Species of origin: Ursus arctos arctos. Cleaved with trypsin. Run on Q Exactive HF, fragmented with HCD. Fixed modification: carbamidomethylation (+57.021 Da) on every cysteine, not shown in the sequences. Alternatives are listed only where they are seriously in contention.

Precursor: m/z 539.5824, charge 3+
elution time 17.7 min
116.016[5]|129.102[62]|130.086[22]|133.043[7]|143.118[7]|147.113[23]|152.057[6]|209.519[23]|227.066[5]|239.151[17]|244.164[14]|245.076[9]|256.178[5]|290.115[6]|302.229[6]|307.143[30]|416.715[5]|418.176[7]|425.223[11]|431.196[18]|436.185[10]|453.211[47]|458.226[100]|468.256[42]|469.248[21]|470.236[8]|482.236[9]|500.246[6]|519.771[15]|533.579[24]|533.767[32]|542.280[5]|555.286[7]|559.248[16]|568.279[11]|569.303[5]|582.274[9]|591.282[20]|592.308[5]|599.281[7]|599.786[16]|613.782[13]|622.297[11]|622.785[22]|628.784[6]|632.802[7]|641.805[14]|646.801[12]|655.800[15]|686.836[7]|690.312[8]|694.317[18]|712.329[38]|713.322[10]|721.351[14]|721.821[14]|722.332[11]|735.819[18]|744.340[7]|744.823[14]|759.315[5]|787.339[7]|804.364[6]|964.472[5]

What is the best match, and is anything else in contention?
EDVRPDTPRDECK, 99%

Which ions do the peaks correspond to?
129.102 → y1-H2O
130.086 → y1-NH3
133.043 → Imm-C(cam)
147.113 → y1
227.066 → b2-H2O
245.076 → b2
256.178 → internal VR
290.115 → y2-NH3
307.143 → y2
418.176 → y3-H2O
436.185 → y3
453.211 → y7++
458.226 → y11+++
468.256 → internal DVRP
470.236 → internal RPDT
482.236 → b4-H2O
500.246 → b4
533.579 → p-H2O+++
533.767 → b9++
559.248 → y9++
582.274 → b10-H2O++
591.282 → b10++
628.784 → y10-NH3++
646.801 → b11-H2O++
655.800 → b11++
686.836 → y11++
694.317 → b6-H2O
712.329 → b6
735.819 → b12++
744.340 → y12++
787.339 → y6-NH3
804.364 → y6